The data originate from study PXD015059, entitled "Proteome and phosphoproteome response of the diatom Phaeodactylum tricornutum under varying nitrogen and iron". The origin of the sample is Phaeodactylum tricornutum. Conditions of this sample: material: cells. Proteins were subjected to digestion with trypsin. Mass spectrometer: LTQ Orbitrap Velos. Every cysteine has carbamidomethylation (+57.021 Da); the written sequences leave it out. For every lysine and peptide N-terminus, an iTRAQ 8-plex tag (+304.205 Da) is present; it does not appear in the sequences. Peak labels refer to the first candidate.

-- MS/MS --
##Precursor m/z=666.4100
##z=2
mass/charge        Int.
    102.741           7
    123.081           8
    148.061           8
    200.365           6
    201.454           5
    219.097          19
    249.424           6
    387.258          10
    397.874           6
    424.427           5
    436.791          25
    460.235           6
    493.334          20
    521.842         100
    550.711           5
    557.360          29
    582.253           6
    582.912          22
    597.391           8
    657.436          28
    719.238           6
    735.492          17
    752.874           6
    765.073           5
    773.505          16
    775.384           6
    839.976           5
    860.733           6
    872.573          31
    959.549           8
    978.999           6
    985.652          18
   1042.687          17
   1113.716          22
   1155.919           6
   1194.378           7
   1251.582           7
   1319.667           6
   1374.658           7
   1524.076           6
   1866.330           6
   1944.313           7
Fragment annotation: 148.061 y1 | 219.097 y2 | 460.235 y5 | 773.505 b4 | 872.573 b5 | 985.652 b6 | 1042.687 b7 | 1113.716 b8
Peptide matches:
1) ILLEVLGAAE: confident, 99%
Chemical formula: C54[13C]7H106N13[15N]O18 | Precursor mass error: +3.0 ppm